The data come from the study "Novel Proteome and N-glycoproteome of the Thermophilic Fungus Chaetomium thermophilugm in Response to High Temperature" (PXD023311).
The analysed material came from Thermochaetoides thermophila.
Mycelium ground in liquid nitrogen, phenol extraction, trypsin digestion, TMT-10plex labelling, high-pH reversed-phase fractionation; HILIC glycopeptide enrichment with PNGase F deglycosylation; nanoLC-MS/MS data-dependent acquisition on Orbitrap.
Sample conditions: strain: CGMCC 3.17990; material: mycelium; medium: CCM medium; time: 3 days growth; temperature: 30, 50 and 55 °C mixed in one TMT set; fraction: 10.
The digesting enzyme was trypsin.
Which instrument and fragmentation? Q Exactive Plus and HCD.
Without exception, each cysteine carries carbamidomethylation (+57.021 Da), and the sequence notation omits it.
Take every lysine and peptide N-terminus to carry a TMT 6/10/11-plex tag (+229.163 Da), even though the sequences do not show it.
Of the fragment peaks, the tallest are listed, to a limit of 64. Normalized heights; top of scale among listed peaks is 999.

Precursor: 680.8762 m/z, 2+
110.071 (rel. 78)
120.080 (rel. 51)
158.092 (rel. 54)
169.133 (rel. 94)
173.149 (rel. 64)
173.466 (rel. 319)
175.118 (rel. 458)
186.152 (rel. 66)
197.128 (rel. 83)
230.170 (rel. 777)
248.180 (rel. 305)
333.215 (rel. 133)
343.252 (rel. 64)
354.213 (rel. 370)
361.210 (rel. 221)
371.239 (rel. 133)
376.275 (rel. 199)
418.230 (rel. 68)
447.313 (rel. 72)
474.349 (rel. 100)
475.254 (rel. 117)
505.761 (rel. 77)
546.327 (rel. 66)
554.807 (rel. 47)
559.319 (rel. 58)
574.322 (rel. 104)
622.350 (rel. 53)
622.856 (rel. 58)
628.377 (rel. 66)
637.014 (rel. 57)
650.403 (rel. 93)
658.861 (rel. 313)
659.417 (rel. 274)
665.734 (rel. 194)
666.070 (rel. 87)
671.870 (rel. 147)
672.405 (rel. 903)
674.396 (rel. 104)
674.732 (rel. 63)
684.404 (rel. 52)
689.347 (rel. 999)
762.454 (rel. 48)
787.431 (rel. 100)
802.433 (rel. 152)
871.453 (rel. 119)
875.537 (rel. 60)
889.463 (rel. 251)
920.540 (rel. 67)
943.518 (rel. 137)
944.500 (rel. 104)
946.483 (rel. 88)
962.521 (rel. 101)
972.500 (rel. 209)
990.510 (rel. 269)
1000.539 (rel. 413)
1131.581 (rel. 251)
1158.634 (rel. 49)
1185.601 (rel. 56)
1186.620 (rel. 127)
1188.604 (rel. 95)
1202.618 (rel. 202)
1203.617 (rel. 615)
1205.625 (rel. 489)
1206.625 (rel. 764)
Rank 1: MGGVDLSTPVR
Certainty: secure
Could also be: none found
Modifications: only the fixed ones
Molecular formula: C55[13C]4H102N15[15N]O18S
Calculated monoisotopic mass: 1359.7383 Da
Error: -0.4 ppm
Intensity explained: 53%
Backbone bonds with an ion: 9 of 10
Protein match: SRP9 domain-containing protein (CTHT_0071070, G0SFJ6)
Taxon: Chaetomium thermophilum
Order not shown by the fragments: P9-V10
Fragment annotation:
110.071 (rel. 78) = unassigned
120.080 (rel. 51) = unassigned
158.092 (rel. 54) = y(1)-NH3
169.133 (rel. 94) = internal PV-CO
173.149 (rel. 64) = unassigned
173.466 (rel. 319) = unassigned
175.118 (rel. 458) = y(1)
186.152 (rel. 66) = unassigned
197.128 (rel. 83) = internal PV
230.170 (rel. 777) = tag ion
248.180 (rel. 305) = unassigned
333.215 (rel. 133) = a(1)
343.252 (rel. 64) = unassigned
354.213 (rel. 370) = y(3)-NH3
361.210 (rel. 221) = b(1)
371.239 (rel. 133) = y(3)
376.275 (rel. 199) = unassigned
418.230 (rel. 68) = b(2)
447.313 (rel. 72) = unassigned
474.349 (rel. 100) = unassigned
475.254 (rel. 117) = b(3)
505.761 (rel. 77) = unassigned
546.327 (rel. 66) = a(4)
554.807 (rel. 47) = unassigned
559.319 (rel. 58) = y(5)
574.322 (rel. 104) = b(4)
622.350 (rel. 53) = unassigned
622.856 (rel. 58) = unassigned
628.377 (rel. 66) = unassigned
637.014 (rel. 57) = unassigned
650.403 (rel. 93) = unassigned
658.861 (rel. 313) = unassigned
659.417 (rel. 274) = unassigned
665.734 (rel. 194) = unassigned
666.070 (rel. 87) = unassigned
671.870 (rel. 147) = precursor-H2O(2+)
672.405 (rel. 903) = y(6)
674.396 (rel. 104) = unassigned
674.732 (rel. 63) = unassigned
684.404 (rel. 52) = unassigned
689.347 (rel. 999) = b(5)
762.454 (rel. 48) = unassigned
787.431 (rel. 100) = y(7)
802.433 (rel. 152) = b(6)
871.453 (rel. 119) = b(7)-H2O
875.537 (rel. 60) = unassigned
889.463 (rel. 251) = b(7)
920.540 (rel. 67) = unassigned
943.518 (rel. 137) = y(9)
944.500 (rel. 104) = unassigned
946.483 (rel. 88) = unassigned
962.521 (rel. 101) = a(8)
972.500 (rel. 209) = b(8)-H2O
990.510 (rel. 269) = b(8)
1000.539 (rel. 413) = y(10)
1131.581 (rel. 251) = unassigned
1158.634 (rel. 49) = unassigned
1185.601 (rel. 56) = unassigned
1186.620 (rel. 127) = unassigned
1188.604 (rel. 95) = unassigned
1202.618 (rel. 202) = unassigned
1203.617 (rel. 615) = unassigned
1205.625 (rel. 489) = unassigned
1206.625 (rel. 764) = unassigned